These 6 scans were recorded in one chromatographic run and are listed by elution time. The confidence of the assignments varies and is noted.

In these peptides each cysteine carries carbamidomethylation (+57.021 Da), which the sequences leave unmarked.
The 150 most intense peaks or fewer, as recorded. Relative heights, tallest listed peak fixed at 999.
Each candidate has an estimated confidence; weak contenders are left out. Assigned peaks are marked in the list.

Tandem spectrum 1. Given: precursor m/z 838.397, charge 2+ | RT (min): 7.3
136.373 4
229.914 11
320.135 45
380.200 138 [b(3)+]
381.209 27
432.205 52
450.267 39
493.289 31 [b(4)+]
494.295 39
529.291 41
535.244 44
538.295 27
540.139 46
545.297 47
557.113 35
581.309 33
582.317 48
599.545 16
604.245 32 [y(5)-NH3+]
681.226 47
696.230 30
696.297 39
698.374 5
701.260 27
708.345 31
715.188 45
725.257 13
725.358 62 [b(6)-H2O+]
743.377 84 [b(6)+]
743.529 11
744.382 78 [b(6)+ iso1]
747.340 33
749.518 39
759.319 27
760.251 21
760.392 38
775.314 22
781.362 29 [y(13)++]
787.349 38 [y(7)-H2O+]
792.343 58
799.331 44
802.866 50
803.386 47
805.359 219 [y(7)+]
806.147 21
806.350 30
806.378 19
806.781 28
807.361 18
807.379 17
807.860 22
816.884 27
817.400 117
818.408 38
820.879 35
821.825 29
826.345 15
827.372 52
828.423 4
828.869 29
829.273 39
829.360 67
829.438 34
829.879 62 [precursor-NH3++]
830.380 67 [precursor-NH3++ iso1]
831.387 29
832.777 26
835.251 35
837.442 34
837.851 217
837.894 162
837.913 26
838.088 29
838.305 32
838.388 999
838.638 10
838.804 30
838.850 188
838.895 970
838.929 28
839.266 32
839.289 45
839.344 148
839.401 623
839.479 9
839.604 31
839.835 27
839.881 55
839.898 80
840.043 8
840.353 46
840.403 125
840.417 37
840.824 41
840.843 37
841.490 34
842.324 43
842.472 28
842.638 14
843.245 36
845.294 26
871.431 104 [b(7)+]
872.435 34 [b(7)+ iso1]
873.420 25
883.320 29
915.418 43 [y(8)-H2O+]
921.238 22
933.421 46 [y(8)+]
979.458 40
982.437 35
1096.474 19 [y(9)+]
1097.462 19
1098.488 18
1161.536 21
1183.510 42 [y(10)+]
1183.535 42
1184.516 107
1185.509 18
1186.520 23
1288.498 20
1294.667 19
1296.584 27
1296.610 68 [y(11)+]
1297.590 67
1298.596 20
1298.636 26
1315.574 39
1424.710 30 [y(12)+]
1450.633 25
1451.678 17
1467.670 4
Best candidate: [+43.0058]-AHKISYQPSSTEER [30%]; alternatively AHK[+43.0058]ISYQPSSTEER [10%]
These differ only in where the modification sits.

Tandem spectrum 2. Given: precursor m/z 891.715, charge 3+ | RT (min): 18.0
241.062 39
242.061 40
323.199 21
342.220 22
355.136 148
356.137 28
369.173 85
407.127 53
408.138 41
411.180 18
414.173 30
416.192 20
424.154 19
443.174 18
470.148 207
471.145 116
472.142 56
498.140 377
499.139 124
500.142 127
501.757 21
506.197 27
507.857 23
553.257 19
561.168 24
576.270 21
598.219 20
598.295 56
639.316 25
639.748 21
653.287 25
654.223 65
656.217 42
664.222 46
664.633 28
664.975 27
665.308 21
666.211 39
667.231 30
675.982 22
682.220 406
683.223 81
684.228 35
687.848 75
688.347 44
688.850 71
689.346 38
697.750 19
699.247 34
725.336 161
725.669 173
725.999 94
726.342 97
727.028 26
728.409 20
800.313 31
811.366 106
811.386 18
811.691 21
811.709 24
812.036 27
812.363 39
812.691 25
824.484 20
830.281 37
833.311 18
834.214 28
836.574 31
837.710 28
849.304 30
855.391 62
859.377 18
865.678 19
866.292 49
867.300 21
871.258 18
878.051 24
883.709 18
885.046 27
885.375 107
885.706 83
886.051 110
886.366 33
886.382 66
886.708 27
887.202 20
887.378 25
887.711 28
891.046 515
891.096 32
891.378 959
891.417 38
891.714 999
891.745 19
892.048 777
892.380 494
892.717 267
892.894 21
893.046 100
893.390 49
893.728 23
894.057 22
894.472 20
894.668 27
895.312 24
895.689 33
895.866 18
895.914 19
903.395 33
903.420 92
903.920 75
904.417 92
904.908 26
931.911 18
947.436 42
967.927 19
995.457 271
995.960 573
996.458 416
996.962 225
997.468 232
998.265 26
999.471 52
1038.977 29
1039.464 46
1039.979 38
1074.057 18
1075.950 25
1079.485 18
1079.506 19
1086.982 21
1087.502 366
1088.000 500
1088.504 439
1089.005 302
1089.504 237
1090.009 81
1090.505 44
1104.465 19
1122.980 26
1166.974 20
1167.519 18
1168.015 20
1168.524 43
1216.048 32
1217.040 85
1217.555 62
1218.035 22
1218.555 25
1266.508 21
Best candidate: no confident match

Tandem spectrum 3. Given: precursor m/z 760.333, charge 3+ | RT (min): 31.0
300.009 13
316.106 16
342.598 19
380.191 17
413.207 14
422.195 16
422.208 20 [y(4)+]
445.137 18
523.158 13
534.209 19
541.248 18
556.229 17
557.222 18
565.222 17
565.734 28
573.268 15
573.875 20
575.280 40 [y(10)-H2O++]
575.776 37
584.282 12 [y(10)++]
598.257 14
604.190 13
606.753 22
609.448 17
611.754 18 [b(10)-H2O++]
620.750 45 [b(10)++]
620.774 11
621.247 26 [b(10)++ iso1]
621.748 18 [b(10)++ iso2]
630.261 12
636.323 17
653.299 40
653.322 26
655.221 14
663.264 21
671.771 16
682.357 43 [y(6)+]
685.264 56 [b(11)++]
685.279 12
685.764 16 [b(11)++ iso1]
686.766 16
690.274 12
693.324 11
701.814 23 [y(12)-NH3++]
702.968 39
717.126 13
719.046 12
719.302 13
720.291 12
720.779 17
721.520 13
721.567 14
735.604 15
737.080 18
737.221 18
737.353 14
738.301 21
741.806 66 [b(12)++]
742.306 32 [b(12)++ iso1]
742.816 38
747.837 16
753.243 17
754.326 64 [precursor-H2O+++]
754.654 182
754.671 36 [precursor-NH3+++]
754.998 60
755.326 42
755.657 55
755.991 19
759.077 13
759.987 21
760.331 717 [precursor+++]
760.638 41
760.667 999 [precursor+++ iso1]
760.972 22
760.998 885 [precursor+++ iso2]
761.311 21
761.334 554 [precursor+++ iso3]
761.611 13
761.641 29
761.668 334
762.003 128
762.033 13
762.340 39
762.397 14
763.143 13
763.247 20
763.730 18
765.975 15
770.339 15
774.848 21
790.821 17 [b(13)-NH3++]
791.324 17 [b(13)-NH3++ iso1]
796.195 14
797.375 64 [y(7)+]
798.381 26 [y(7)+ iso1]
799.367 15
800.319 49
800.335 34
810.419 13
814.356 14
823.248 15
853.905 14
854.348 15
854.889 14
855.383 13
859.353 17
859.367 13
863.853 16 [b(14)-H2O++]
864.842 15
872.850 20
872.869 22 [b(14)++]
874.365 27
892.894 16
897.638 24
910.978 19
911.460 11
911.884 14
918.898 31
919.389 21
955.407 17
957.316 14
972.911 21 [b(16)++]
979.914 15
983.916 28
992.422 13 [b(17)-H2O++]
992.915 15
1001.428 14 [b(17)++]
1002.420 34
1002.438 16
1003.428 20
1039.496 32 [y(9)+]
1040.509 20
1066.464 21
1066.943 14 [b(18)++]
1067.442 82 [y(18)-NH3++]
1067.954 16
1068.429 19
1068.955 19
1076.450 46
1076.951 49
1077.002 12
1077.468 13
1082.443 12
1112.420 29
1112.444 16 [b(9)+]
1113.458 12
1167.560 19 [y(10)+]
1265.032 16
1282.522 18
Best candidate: KGEEQCQDHQELDFISGMK [99%]
Modified residues: only the fixed ones

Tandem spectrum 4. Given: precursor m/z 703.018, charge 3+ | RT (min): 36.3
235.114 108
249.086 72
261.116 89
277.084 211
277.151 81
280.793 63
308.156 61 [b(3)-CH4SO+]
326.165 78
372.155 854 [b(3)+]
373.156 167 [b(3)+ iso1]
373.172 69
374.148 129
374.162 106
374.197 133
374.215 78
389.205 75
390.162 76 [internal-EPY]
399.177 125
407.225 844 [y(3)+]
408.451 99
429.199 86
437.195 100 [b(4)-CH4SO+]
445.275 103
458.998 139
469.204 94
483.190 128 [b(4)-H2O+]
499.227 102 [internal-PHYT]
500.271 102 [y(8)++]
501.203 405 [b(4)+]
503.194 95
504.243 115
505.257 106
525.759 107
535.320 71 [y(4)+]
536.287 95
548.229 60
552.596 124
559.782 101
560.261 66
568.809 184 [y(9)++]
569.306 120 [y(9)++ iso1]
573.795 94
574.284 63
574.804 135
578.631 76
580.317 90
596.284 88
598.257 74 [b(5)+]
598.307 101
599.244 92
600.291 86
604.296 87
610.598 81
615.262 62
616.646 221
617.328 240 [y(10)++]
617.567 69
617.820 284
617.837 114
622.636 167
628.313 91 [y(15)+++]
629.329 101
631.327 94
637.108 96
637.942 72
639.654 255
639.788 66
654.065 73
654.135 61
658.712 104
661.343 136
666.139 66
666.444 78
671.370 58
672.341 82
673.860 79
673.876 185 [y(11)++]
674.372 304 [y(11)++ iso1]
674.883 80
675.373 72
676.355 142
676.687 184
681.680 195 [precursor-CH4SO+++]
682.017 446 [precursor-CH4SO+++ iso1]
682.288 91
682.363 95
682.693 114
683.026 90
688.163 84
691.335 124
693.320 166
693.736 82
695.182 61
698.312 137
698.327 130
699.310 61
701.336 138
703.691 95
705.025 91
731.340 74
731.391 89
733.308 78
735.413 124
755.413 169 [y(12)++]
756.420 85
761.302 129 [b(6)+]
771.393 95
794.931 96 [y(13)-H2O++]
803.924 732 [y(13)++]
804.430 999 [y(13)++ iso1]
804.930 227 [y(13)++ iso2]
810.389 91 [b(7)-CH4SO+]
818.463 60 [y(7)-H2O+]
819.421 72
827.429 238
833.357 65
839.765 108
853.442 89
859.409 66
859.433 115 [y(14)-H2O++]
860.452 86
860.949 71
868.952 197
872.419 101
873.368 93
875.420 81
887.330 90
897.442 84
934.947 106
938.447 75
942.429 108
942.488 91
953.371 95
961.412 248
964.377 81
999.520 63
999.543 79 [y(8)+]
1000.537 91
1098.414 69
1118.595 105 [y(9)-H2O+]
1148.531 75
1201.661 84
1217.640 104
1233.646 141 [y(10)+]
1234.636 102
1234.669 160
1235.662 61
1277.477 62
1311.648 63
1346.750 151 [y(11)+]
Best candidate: [-18.0106]-ELM[+15.9949]EPYIPHYTSLKPYK [70%]

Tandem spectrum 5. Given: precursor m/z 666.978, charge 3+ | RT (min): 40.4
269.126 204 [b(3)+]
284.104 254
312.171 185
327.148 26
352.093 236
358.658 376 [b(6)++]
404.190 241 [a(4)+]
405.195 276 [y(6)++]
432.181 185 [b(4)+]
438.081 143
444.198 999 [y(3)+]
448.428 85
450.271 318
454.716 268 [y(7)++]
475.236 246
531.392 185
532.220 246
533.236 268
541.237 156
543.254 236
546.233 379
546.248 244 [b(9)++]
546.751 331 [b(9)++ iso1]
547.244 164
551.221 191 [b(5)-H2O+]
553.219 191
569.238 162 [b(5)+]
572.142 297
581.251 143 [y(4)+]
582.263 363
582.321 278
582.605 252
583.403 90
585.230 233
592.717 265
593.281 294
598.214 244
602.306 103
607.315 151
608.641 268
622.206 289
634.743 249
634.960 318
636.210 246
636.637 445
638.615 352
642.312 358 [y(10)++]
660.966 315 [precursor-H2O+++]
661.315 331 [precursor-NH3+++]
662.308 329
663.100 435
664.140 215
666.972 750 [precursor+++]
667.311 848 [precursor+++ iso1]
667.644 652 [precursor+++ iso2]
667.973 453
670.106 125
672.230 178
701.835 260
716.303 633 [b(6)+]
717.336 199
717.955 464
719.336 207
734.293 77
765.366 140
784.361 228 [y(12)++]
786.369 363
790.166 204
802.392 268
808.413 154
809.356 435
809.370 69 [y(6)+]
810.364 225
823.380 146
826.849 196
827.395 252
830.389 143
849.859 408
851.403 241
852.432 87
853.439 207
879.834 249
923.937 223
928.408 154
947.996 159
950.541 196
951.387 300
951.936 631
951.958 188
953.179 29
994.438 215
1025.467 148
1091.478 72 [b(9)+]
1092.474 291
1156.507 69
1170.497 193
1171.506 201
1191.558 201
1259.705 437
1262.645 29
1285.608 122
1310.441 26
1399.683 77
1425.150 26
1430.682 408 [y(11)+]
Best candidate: PGNYHFLFDVDLHHCK [95%]
Modified residues: only the fixed ones

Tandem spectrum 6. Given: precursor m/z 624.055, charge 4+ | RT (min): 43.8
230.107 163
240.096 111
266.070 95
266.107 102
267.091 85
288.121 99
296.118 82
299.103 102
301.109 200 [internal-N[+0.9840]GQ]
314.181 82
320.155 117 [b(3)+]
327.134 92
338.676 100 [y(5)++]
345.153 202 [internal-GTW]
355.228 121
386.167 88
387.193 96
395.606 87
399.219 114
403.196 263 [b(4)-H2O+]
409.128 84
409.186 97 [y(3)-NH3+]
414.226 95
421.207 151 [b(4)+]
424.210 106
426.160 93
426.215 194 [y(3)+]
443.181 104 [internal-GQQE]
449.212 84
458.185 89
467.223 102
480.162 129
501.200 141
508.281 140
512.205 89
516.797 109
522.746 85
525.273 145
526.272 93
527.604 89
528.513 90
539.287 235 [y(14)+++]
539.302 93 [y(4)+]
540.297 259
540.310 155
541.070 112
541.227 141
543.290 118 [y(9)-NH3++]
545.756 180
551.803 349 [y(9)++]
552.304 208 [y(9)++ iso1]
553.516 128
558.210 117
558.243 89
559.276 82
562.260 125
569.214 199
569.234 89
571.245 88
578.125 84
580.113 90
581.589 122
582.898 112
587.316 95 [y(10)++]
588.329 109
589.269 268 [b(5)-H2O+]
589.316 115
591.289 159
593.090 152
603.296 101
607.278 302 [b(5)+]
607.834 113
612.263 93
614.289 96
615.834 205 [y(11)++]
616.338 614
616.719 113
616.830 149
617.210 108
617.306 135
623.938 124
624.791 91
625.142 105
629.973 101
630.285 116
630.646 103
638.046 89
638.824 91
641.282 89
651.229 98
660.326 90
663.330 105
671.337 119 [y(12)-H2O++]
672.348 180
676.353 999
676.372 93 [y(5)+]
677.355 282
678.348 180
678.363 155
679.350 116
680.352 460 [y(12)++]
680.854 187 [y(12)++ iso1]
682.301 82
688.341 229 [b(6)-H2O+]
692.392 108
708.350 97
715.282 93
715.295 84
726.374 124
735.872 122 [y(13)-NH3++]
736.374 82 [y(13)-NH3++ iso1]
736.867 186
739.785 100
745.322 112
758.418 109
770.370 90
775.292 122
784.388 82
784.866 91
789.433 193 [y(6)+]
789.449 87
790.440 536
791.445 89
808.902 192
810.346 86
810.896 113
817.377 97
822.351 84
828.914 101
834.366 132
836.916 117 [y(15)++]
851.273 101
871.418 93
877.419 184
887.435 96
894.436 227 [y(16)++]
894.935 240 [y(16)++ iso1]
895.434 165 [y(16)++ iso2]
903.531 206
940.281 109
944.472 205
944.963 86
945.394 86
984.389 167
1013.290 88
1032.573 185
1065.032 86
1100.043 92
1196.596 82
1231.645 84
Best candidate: YVGTWVN[+0.9840]GQQEGAAELIHLNHR [80%]; alternatively YVGTWVNGQ[+0.9840]QEGAAELIHLNHR [10%]; alternatively YVGTWVNGQQ[+0.9840]EGAAELIHLNHR [10%]
These differ only in where the modification sits.

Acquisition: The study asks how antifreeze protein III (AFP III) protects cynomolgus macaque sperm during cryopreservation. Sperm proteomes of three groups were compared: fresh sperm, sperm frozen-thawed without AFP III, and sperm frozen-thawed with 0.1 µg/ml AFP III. Sample details: organism: Macaca fascicularis; material: sperm. The proteins underwent trypsin digestion. The spectra were recorded on timsTOF Pro.